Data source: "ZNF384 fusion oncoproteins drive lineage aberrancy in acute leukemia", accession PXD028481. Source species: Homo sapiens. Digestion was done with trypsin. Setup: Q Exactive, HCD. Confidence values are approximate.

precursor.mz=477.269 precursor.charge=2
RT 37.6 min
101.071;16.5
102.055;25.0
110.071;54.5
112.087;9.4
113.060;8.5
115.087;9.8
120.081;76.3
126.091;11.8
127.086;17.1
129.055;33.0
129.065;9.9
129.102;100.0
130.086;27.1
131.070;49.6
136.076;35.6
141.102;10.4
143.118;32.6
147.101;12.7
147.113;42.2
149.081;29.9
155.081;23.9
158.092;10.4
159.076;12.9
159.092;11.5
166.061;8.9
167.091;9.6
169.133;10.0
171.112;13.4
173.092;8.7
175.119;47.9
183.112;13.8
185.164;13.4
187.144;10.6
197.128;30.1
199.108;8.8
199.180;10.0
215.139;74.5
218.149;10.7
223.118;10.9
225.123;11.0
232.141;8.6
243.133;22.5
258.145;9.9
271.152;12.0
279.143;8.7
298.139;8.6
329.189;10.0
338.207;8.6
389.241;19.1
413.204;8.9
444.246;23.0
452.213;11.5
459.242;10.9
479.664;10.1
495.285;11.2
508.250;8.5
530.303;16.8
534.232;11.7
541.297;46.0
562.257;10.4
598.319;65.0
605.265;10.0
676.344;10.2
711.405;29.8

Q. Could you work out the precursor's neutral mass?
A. 952.523 Da [(m/z − 1.00728) × 2].

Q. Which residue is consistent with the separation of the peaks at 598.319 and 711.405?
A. The gap equals 113.086 and corresponds to leucine or isoleucine (L/I), which has a residue mass of 113.084.

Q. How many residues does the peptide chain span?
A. Number of residues: 9.

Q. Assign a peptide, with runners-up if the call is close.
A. ELLGPPEAK
Confidence: firm

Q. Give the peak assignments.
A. y1 = 147.113, y2 = 218.149, y4 = 444.246, y5 = 541.297, y5++ = 271.152, y6 = 598.319, y7 = 711.405, b2 = 243.133, y1-H2O = 129.102, y1-NH3 = 130.086, b2-H2O = 225.123, b3-H2O = 338.207, a1 = 102.055, a2 = 215.139, int(PEA) = 298.139

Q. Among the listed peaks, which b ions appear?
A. b2.